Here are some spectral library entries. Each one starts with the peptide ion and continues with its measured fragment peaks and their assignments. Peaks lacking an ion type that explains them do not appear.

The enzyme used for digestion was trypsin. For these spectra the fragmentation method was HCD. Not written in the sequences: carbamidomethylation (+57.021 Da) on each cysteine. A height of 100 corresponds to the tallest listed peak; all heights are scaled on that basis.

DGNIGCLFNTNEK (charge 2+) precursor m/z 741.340
172.072 8 int GN
173.056 25 b2
198.089 3 int NT-H2O
200.140 14 int NI-CO
216.098 7 int NT
218.060 5 int GC
228.134 8 int NI
244.095 4 int NE
246.128 3 int CL-CO
258.145 7 y2-H2O
259.103 8 a3
269.089 20 b3-H2O
274.124 4 int CL
276.158 4 y2
285.156 3 int GNI
287.099 97 b3
331.143 8 int IGC
372.189 13 y3-H2O
373.174 6 y3-NH3
390.200 17 y3
400.184 11 b4
439.194 4 b5-H2O
440.180 7 b5-NH3
457.208 5 b5
459.188 6 int NTNE
474.222 4 y4-NH3
491.248 18 y4
588.257 9 y5-NH3
600.209 6 b6-NH3
605.291 30 y5
713.296 4 b7-NH3
735.332 5 y6-NH3
752.358 36 y6
865.442 28 y7
1008.460 4 y8-NH3
1025.478 23 y8
1064.480 7 y9-H2O
1065.475 12 y9-NH3
1082.496 100 y9
1092.484 6 b10
1195.579 10 y10
Probability: 99%

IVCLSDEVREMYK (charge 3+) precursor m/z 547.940
185.165 100 a2
213.160 19 b2
310.178 12 y2
635.308 16 y10++
706.816 9 y11-NH3++
715.330 61 y11++
764.855 15 y12++
954.458 12 y7
1156.545 51 y9
1269.613 12 y10
Probability: 99%